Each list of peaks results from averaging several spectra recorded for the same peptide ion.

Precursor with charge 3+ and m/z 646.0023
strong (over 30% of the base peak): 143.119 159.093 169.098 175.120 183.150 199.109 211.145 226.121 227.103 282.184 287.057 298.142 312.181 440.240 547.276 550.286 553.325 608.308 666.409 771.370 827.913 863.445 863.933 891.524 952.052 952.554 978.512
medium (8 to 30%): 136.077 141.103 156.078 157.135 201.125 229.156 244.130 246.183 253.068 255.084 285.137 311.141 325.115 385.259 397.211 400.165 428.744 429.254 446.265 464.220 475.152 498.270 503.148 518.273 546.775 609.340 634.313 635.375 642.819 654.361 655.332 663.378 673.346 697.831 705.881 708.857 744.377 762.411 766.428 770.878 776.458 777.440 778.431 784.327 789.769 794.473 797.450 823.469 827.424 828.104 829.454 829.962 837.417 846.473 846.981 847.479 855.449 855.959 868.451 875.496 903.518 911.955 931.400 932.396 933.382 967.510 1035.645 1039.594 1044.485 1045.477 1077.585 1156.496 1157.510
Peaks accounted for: y1 (156.08) | y2 (312.18) | y4 (550.29) | y5 (663.38) | y6 (776.46) | y8 (978.51) | y9 (1077.59) | y12^2+ (705.88) | y15^2+ (855.45) | b2 (227.10) | b3 (298.14) | b4 (397.21) | y7-NH3 (846.47) | a2 (199.11) | immonium Y (136.08) | y15^2+ iso1 (855.96)
Peptide matches:
- PEAVEYGLVDSILTHRH 0.99
Mods: none
Formula: C86H134N24O27
Theoretical neutral mass: 1934.9850 Da
Share of listed intensity explained: 16%
Cleavages seen: 11 of 16

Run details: Derived from Escherichia coli. Method used for fragmentation: HCD.